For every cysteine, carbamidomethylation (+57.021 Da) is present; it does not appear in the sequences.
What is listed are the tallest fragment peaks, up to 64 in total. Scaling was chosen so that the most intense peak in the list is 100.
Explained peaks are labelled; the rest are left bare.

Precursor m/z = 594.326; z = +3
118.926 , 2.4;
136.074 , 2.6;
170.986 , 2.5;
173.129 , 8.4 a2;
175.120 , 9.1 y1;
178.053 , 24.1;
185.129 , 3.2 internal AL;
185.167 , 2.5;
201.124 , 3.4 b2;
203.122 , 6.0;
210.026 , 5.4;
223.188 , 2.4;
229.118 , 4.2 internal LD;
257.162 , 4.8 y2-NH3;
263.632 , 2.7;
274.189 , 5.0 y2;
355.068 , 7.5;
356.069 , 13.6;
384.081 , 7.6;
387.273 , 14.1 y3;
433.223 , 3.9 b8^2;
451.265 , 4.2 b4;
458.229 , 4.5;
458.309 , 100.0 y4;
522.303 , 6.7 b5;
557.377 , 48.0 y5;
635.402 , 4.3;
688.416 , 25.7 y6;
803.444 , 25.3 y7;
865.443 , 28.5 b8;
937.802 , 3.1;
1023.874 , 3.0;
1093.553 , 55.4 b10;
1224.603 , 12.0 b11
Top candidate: SLIHALDDLDMVAIVR
Estimated confidence: 0.99
PTMs: none
Explained intensity: 79%
Cleavages seen: 11 of 15
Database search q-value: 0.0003
Species: Homo sapiens
Observed mass: 1779.956 Da
Order not shown by the fragments: S1-L2, I3-H4, L6-D8

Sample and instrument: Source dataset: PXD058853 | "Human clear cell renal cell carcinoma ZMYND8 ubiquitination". Origin (species): Homo sapiens. Sample details: strain: HEK293T; material: cell lysate immunoprecipitate; genotype: overexpression of tagged ZMYND8, ubiquitin and SPOP. Digestion enzyme: trypsin. Acquired on LTQ Orbitrap Elite. Charge deconvolution was applied to those fragments whose charge was readable.